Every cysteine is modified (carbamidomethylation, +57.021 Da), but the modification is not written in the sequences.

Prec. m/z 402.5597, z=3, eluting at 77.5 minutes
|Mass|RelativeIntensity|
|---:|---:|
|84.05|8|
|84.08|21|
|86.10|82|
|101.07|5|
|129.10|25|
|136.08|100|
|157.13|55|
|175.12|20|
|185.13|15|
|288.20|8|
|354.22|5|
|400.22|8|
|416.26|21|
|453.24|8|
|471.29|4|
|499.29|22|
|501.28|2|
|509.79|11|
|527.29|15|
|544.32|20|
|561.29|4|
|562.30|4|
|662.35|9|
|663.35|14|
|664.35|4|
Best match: KVGDVYQQLR
Conf.: firm
Modified residues: none; Elemental formula: C53H88N16O16; Theoretical neutral mass: 1204.6564 Da; Error: +0.7 ppm; Share of listed intensity explained: 70%; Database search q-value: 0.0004; Source protein: Chaperone SurA (surA, Q88QT4); Protein positions: 191-200; Taxon: Pseudomonas putida; Precursor neutral mass: 1204.657 Da
Interpreted peaks: Imm-Q-NH3 = 84.05; Imm-K-NH3 = 84.08; Imm-L/I = 86.10; Imm-Q = 101.07; Imm-Y = 136.08; y(1)+ = 175.12; y(2)+ = 288.20; b(4)+ = 400.22; y(3)+ = 416.26; a(5)+ = 471.29; b(5)+ = 499.29; y(4)-NH3+ = 527.29; y(4)+ = 544.32; b(6)+ = 662.35

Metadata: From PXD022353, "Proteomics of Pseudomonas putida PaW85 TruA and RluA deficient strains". The sample under study is from Pseudomonas putida KT2440. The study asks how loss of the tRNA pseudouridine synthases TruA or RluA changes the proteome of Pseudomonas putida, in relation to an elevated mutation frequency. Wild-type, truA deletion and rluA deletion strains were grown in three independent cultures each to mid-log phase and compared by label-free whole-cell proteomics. Experimental condition: strain: PaW85 (KT2440 isogenic); material: whole cells; genotype: truA deletion; medium: M9 glucose + casamino acids; time: mid-log phase. Digestion: trypsin. These spectra were measured on LTQ Orbitrap XL.